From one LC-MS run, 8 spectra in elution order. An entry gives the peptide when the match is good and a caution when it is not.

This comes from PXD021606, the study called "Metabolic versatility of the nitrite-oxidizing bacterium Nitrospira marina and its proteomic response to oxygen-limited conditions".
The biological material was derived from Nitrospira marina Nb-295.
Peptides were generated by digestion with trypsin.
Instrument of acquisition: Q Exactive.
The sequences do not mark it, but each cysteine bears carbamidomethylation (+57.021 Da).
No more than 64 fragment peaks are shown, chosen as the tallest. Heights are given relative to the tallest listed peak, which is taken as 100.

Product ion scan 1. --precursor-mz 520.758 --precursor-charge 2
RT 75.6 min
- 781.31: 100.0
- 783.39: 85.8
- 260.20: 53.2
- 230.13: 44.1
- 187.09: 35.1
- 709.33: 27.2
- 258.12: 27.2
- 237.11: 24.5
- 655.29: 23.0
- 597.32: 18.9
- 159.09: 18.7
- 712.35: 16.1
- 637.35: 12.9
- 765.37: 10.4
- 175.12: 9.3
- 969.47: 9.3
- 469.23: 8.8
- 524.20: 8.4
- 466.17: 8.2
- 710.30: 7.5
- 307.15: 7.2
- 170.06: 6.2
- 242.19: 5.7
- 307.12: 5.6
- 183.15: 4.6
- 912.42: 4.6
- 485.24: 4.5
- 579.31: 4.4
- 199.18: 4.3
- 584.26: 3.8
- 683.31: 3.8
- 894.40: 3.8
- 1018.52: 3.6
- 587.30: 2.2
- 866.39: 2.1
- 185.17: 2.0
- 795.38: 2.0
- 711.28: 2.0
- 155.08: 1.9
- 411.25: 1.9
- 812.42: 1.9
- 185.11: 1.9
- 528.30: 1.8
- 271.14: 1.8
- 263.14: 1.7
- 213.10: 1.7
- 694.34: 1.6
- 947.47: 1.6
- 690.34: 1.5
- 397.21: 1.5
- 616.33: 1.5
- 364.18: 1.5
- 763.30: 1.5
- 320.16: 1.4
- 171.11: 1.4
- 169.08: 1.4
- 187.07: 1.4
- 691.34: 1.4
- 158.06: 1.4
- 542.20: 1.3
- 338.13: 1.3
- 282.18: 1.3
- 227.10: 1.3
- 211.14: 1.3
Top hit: AWADSLDLK with a sodium ion in place of a proton (+21.982 Da) (unlocalised)
Estimated probability: 0.90
Annotated peaks:
| m/z | ion |
|---|---|
| 159.09 | imm(W) |
| 187.07 | int(AD) |
| 230.13 | a2 |
| 242.19 | y2-H2O |
| 258.12 | b2 |
| 260.20 | y2 |
| 338.13 | int(SLD[Cation:Na]) |
| 397.21 | y3 |
| 485.24 | y8++ |
| 579.31 | y5-H2O |
| 597.32 | y5 |
| 694.34 | y6-H2O |
| 712.35 | y6 |
| 763.30 | b7-H2O |
| 765.37 | y7-H2O |
| 781.31 | b7 |
| 783.39 | y7 |
| 894.40 | b8 |
| 969.47 | y8 |

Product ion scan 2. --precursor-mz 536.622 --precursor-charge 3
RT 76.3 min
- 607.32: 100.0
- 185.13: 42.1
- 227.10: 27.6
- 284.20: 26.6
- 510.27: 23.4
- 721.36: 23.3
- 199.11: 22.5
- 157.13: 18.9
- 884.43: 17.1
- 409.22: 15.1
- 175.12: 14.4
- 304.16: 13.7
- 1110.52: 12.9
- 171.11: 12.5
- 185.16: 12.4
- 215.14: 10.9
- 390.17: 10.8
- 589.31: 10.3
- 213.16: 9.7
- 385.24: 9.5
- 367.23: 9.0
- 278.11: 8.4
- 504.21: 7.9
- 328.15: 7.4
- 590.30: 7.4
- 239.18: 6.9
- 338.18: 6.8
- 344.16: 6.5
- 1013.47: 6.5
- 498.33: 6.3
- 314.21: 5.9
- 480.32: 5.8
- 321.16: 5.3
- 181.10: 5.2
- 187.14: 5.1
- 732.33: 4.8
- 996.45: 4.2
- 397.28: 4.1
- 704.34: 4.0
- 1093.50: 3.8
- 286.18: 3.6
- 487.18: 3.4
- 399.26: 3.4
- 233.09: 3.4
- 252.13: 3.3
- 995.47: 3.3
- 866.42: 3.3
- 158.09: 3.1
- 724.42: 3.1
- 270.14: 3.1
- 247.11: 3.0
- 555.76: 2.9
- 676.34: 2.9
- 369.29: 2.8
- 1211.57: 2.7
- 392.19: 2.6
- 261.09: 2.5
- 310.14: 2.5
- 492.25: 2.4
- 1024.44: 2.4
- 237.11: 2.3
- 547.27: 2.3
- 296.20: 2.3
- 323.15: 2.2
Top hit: IVAITPEYNPTAYR
Estimated probability: 0.75
Annotated peaks:
| m/z | ion |
|---|---|
| 157.13 | int(AI-CO) |
| 158.09 | y1-NH3 |
| 171.11 | int(VA) |
| 175.12 | y1 |
| 181.10 | int(TP-H2O) |
| 185.13 | int(AI) |
| 185.16 | a2 |
| 187.14 | int(IT-CO) |
| 199.11 | int(TP) |
| 213.16 | b2 |
| 215.14 | int(IT) |
| 227.10 | int(PE) |
| 252.13 | int(PTA-H2O) |
| 270.14 | int(PTA) |
| 278.11 | int(YN) |
| 284.20 | b3 |
| 286.18 | int(AIT) |
| 304.16 | y5++ |
| 310.14 | int(TPE-H2O) |
| 321.16 | y2-NH3 |
| 328.15 | int(TPE) |
| 338.18 | y2 |
| 369.29 | a4 |
| 385.24 | int(VAIT) |
| 390.17 | int(PEY) |
| 392.19 | y3-NH3 |
| 397.28 | b4 |
| 409.22 | y3 |
| 480.32 | b5-H2O |
| 492.25 | y4-H2O |
| 498.33 | b5 |
| 504.21 | int(PEYN) |
| 510.27 | y4 |
| 555.76 | y9++ |
| 589.31 | y5-H2O |
| 590.30 | y5-NH3 |
| 607.32 | y5 |
| 704.34 | y6-NH3 |
| 721.36 | y6 |
| 724.42 | b7 |
| 866.42 | y7-H2O |
| 884.43 | y7 |
| 995.47 | y8-H2O |
| 996.45 | y8-NH3 |
| 1013.47 | y8 |
| 1093.50 | y9-NH3 |
| 1110.52 | y9 |
| 1211.57 | y10 |

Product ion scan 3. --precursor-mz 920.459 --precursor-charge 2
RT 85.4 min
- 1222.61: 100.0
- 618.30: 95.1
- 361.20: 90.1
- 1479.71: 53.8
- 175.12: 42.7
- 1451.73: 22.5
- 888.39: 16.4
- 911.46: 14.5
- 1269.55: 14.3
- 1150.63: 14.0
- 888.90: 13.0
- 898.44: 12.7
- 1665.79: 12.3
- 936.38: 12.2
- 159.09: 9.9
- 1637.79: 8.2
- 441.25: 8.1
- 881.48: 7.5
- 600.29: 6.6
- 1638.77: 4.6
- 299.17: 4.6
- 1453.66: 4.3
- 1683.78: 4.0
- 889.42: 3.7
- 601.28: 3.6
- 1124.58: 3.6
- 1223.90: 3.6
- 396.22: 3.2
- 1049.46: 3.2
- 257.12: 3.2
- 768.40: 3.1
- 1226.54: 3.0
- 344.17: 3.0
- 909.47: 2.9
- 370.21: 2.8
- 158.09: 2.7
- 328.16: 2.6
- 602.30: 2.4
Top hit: IGQAAIGYIPTDQEWR plus a sodium ion in place of a proton (+21.982 Da), site not determined
Estimated probability: 0.40
Annotated peaks:
| m/z | ion |
|---|---|
| 158.09 | y1-NH3 |
| 159.09 | imm(W) |
| 175.12 | y1 |
| 257.12 | int(GQA) |
| 299.17 | b3 |
| 328.16 | int(GQAA) |
| 344.17 | y2-NH3 |
| 361.20 | y2 |
| 370.21 | b4 |
| 441.25 | b5 |
| 600.29 | y4-H2O |
| 601.28 | y4-NH3 |
| 618.30 | y4 |
| 911.46 | precursor-H2O++ |
| 936.38 | y7-NH3 |
| 1049.46 | y8-NH3 |
| 1222.61 | b12 |
| 1269.55 | y10-NH3 |
| 1451.73 | a14 |
| 1453.66 | y12-NH3 |
| 1479.71 | b14 |
| 1637.79 | a15 |
| 1665.79 | b15 |

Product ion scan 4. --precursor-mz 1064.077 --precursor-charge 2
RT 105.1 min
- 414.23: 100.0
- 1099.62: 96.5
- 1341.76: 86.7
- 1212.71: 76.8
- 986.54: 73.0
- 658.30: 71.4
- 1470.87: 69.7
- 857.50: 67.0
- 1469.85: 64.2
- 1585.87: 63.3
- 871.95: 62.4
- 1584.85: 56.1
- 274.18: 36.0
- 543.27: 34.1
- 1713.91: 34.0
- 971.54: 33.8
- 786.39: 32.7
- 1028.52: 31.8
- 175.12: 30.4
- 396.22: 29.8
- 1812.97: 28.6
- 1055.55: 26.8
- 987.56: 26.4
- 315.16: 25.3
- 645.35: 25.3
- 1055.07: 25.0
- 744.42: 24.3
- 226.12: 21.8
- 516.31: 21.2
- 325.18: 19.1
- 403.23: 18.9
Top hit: none found

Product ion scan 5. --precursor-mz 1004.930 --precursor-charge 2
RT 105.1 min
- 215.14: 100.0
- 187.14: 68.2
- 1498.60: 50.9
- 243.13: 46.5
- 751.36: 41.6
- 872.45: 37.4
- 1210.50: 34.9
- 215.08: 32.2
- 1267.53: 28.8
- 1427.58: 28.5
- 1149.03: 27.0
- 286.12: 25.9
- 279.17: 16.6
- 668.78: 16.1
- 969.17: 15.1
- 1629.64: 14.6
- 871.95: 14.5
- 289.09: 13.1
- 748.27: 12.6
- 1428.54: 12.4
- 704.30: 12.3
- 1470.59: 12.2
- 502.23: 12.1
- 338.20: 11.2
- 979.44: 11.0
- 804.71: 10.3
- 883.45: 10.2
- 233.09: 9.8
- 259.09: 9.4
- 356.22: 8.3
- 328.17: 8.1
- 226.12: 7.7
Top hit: EILEEHPMCAGCAMTLF
Estimated probability: 0.90
Annotated peaks:
| m/z | ion |
|---|---|
| 215.08 | int(MT-H2O) |
| 215.14 | a2 |
| 233.09 | int(MT) |
| 243.13 | b2 |
| 259.09 | int(EE) |
| 279.17 | y2 |
| 289.09 | int(CAG) |
| 338.20 | b3-H2O |
| 356.22 | b3 |
| 751.36 | b6 |
| 979.44 | b8 |
| 1267.53 | b11 |
| 1427.58 | b12 |
| 1498.60 | b13 |
| 1629.64 | b14 |

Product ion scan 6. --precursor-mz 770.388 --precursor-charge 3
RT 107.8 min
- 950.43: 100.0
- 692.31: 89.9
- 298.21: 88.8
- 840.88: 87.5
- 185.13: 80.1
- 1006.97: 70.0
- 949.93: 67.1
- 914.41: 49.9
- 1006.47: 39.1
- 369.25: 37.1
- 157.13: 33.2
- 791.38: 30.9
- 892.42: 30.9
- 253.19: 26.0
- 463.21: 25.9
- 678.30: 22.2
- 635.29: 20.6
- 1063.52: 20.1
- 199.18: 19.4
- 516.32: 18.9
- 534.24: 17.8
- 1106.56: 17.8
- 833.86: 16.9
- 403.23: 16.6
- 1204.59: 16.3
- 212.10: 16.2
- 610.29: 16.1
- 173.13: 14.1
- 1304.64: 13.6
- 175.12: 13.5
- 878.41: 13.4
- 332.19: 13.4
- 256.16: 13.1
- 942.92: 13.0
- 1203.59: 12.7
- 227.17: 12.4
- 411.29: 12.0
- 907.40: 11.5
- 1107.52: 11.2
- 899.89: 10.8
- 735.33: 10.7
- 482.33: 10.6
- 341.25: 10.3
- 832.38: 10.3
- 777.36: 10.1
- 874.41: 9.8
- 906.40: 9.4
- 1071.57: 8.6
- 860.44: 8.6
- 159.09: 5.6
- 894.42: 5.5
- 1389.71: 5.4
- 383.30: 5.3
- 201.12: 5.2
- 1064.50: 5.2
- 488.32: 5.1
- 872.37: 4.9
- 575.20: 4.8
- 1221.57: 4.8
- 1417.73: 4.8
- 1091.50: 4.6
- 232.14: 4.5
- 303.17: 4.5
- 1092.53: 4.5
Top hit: LAM[Oxidation]IAFPNPEDTITVGTAGCGR at M+2
Estimated probability: 0.50
Annotated peaks:
| m/z | ion |
|---|---|
| 157.13 | a2 |
| 175.12 | y1 |
| 185.13 | b2 |
| 232.14 | y2 |
| 678.30 | y7 |
| 777.36 | y8 |
| 878.41 | y9 |
| 1092.53 | y11 |

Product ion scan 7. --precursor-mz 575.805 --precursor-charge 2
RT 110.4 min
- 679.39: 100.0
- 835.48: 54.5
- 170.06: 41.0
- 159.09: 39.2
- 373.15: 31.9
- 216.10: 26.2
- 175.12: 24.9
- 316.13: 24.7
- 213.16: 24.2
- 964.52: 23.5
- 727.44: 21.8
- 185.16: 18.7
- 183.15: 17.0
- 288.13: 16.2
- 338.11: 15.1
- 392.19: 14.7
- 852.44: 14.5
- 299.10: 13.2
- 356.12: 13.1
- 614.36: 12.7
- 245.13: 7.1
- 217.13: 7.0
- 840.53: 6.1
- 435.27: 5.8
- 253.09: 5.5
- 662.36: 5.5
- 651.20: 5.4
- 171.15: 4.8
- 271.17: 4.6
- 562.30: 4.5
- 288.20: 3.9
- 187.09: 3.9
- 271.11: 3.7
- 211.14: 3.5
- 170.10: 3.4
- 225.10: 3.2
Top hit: WEGVPFFVR[Methyl]
Estimated probability: 0.70
Annotated peaks:
| m/z | ion |
|---|---|
| 159.09 | imm(W) |
| 217.13 | int(PF-CO) |
| 245.13 | int(PF) |
| 271.17 | y2-NH3 |
| 288.13 | a2 |
| 288.20 | y2 |
| 316.13 | b2 |
| 373.15 | b3 |
| 392.19 | int(PFF) |
| 435.27 | y3 |
| 662.36 | y5-NH3 |
| 679.39 | y5 |
| 835.48 | y7 |
| 964.52 | y8 |

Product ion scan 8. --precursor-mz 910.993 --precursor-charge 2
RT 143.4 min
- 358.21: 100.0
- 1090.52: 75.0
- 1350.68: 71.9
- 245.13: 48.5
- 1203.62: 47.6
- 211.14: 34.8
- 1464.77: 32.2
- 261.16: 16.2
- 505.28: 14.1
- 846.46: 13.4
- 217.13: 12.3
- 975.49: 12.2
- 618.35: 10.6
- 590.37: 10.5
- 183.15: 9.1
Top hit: LPFIFIDEAESILGTR
Estimated probability: 0.90
Annotated peaks:
| m/z | ion |
|---|---|
| 183.15 | a2 |
| 211.14 | b2 |
| 217.13 | int(PF-CO) |
| 245.13 | int(PF) |
| 261.16 | int(FI) |
| 358.21 | b3 |
| 505.28 | int(PFIF) |
| 590.37 | a5 |
| 618.35 | b5 |
| 846.46 | b7 |
| 975.49 | y9 |
| 1090.52 | y10 |
| 1203.62 | y11 |
| 1350.68 | y12 |